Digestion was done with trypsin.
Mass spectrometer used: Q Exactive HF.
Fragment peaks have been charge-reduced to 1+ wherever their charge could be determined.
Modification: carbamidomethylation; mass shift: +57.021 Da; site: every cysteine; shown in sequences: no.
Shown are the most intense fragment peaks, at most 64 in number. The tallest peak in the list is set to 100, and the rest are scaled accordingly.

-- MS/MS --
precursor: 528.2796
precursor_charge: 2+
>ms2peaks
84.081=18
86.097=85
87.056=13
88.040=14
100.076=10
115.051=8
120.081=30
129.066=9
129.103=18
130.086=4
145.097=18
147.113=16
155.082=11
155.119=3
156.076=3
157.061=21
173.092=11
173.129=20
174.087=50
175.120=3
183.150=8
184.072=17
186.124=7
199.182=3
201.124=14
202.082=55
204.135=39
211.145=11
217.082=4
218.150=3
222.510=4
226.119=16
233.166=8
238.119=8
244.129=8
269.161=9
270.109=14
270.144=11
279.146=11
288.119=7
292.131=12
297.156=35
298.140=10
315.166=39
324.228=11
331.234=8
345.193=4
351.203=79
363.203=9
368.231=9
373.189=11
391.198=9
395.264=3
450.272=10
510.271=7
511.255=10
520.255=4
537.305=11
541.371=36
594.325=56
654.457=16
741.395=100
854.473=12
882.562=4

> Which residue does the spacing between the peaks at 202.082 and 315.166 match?
Difference 113.084, in line with leucine or isoleucine (L/I) (residue mass 113.084).

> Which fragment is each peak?
147.113 -> y1+ +K; 204.135 -> y2+ +G; 351.203 -> y3+ +F; 450.272 -> y4+ +V; 537.305 -> y5+ +S; 594.325 -> y6+ +G; 741.395 -> y7+ +F; 854.473 -> y8+ +I; 202.082 -> b2+ +NS; 315.166 -> b3+ +I; 129.103 -> y1-H2O+; 130.086 -> y1-NH3+; 186.124 -> y2-H2O+; 184.072 -> b2-H2O+; 297.156 -> b3-H2O+; 298.140 -> b3-NH3+; 87.056 -> a1+; 174.087 -> a2+; 173.129 -> internal-SI-CO; 201.124 -> internal-SI; 226.119 -> internal-GSV-H2O; 244.129 -> internal-GSV; 292.131 -> internal-FGS; 391.198 -> internal-FGSV; 84.081 -> K-NH3 immonium; 86.097 -> L/I immonium; 120.081 -> F immonium

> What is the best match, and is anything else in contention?
NSIFGSVFGK (confidence 99%)

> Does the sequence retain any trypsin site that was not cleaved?
The peptide contains none.

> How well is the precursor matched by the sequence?
Error -0.1 ppm vs. calculated m/z 528.2796.